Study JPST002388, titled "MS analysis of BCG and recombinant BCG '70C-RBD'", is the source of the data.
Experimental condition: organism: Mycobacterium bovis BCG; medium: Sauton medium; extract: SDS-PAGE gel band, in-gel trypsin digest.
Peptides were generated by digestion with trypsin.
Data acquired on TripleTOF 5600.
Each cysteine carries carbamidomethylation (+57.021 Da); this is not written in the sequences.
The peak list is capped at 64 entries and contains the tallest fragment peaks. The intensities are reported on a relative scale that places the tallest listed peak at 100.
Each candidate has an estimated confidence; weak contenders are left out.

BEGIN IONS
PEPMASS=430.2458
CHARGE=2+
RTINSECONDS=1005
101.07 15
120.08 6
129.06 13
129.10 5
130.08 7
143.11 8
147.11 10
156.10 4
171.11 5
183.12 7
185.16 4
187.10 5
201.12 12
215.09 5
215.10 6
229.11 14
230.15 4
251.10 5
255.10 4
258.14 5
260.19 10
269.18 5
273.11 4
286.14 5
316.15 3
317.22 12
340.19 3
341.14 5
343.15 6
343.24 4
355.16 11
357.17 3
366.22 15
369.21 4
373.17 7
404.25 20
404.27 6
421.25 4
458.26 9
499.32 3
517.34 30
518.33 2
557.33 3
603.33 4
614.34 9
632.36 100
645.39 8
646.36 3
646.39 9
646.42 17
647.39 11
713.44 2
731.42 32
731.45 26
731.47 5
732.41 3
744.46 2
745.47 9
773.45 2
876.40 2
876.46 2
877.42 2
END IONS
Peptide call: GAVDLSGIK
Est. probability: 99%
Competing matches: none
Mods: none
Formula: C37H66N10O13
Monoisotopic mass: 858.4811 Da
Share of listed intensity explained: 47%
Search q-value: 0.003
Peptide ends: one end was not made by the enzyme
Residues the ladder does not order: G1-A2, I8-K9
Explained peaks: {"632.36": "y6", "731.42": "y7", "517.34": "y5", "404.25": "y4", "366.22": "y7^2", "317.22": "y3", "260.19": "y2", "614.34": "y6-H2O", "130.08": "y1-NH3", "373.17": "DLSG internal", "215.10": "VD internal", "129.10": "y1-H2O", "286.14": "AVD internal", "258.14": "LSG internal", "421.25": "precursor-H2O^2", "499.32": "y5-H2O"}